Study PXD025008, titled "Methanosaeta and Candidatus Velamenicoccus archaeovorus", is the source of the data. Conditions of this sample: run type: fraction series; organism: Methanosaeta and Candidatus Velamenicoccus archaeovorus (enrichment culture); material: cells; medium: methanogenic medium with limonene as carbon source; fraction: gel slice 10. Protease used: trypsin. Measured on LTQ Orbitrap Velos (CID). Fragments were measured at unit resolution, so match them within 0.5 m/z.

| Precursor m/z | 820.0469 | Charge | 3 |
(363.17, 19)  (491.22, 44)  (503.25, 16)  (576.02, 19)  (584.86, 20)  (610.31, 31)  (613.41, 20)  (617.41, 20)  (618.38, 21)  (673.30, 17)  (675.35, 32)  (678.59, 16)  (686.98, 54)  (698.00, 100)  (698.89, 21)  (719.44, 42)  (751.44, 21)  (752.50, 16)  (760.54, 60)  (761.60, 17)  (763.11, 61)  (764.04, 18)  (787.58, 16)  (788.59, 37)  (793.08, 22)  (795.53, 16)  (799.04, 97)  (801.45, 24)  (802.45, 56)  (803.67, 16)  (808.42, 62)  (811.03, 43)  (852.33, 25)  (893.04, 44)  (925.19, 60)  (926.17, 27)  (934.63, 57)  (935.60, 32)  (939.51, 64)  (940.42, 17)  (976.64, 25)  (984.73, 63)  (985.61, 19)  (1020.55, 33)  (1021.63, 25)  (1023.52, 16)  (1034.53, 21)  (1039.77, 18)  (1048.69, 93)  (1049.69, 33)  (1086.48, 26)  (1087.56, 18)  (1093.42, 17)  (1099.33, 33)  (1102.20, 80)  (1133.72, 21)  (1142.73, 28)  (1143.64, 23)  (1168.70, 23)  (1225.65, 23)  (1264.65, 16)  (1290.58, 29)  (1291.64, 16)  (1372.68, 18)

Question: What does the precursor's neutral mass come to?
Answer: The calculation (m/z − 1.00728) × 3 returns 2457.119 Da.

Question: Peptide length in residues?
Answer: 23 amino acid residues.

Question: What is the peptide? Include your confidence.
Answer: ARGPNNPGGISFGFM(ox)SDM(ox)VQTSR
Estimated confidence: 0.99

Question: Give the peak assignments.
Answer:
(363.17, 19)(y3)  (491.22, 44)(y4)  (503.25, 16)(n/a)  (576.02, 19)(b12-H2O++)  (584.86, 20)(b12++)  (610.31, 31)(b6)  (613.41, 20)(b13++)  (617.41, 20)(y10++)  (618.38, 21)(n/a)  (673.30, 17)(n/a)  (675.35, 32)(n/a)  (678.59, 16)(n/a)  (686.98, 54)(b14++)  (698.00, 100)(n/a)  (698.89, 21)(n/a)  (719.44, 42)(y12++)  (751.44, 21)(b15-H2O++)  (752.50, 16)(n/a)  (760.54, 60)(b15++)  (761.60, 17)(n/a)  (763.11, 61)(y13++)  (764.04, 18)(n/a)  (787.58, 16)(n/a)  (788.59, 37)(n/a)  (793.08, 22)(n/a)  (795.53, 16)(n/a)  (799.04, 97)(n/a)  (801.45, 24)(n/a)  (802.45, 56)(n/a)  (803.67, 16)(n/a)  (808.42, 62)(n/a)  (811.03, 43)(n/a)  (852.33, 25)(y7)  (893.04, 44)(n/a)  (925.19, 60)(y17++)  (926.17, 27)(n/a)  (934.63, 57)(b10)  (935.60, 32)(b10 isotope)  (939.51, 64)(y8)  (940.42, 17)(y8 isotope)  (976.64, 25)(n/a)  (984.73, 63)(b19++)  (985.61, 19)(n/a)  (1020.55, 33)(n/a)  (1021.63, 25)(n/a)  (1023.52, 16)(n/a)  (1034.53, 21)(n/a)  (1039.77, 18)(n/a)  (1048.69, 93)(b20++)  (1049.69, 33)(n/a)  (1086.48, 26)(y9)  (1087.56, 18)(n/a)  (1093.42, 17)(n/a)  (1099.33, 33)(b21++)  (1102.20, 80)(n/a)  (1133.72, 21)(b22-H2O++)  (1142.73, 28)(b22++)  (1143.64, 23)(n/a)  (1168.70, 23)(b12)  (1225.65, 23)(b13)  (1264.65, 16)(n/a)  (1290.58, 29)(y11)  (1291.64, 16)(y11 isotope)  (1372.68, 18)(b14)

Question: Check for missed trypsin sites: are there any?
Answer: The enzyme failed to cut after R2, giving a count of 1.

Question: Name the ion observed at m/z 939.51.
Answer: m/z 939.51 represents y8, namely the last 8 residues (SDMVQTSR), charge 1+.

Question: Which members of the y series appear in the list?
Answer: y3, y4, y7, y8, y9, y10, y11, y12, y13 and y17.

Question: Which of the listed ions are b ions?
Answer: b6, b10, b12, b13, b14, b15, b19, b20, b21 and b22.